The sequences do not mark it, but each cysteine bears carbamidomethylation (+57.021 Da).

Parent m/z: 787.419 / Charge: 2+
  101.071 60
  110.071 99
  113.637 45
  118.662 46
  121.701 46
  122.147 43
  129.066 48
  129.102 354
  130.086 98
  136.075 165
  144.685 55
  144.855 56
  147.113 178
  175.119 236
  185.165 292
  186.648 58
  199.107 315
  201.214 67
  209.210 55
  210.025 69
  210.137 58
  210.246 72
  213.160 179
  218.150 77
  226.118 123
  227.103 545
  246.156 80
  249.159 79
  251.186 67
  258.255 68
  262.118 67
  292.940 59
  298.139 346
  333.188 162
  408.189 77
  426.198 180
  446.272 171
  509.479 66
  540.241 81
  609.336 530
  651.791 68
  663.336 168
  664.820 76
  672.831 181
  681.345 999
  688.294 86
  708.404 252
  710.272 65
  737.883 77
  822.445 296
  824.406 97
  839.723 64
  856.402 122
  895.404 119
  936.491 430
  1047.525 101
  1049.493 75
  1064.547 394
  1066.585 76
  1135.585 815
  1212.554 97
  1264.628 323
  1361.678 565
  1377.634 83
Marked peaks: y1 +R 175.119; y2 +A 246.156; y3 +S 333.188; y4 +L 446.272; y5 +Y 609.336; y6 +V 708.404; y7 +N 822.445; y8 +N 936.491; y9 +Q 1064.547; y10 +A 1135.585; y11 +E 1264.628; y12 +P 1361.678; y12++ 681.345; y13++ +L 737.883; b2 +VL 213.160; y9-NH3 1047.525; y12-NH3++ 672.831; a2 185.165; internal PE-CO 199.107; internal PE 227.103; internal PEA 298.139; internal PEAQ 426.198; internal PEAQN 540.241; immonium Q 101.071; immonium Y 136.075
Possible peptides:
  VLPEAQNNVYLSAR, 0.99
PTMs: none; Molecular formula: C69H112N20O22; Protein: Large ribosomal subunit protein uL4 (rplD, A0A0S3UJA6); Termini: one end was not made by the enzyme; Residues the ladder does not order: none

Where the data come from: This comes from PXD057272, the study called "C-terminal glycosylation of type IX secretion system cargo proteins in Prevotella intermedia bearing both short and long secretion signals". The material is from Prevotella intermedia ATCC 25611 = DSM 20706. Conditions of this sample: strain: ATCC 25611; medium: brain-heart infusion and tryptic soy broth with hemin, vitamin K and cysteine; time: 24 h growth. The digesting enzyme was trypsin. Data were collected on Orbitrap Fusion Lumos.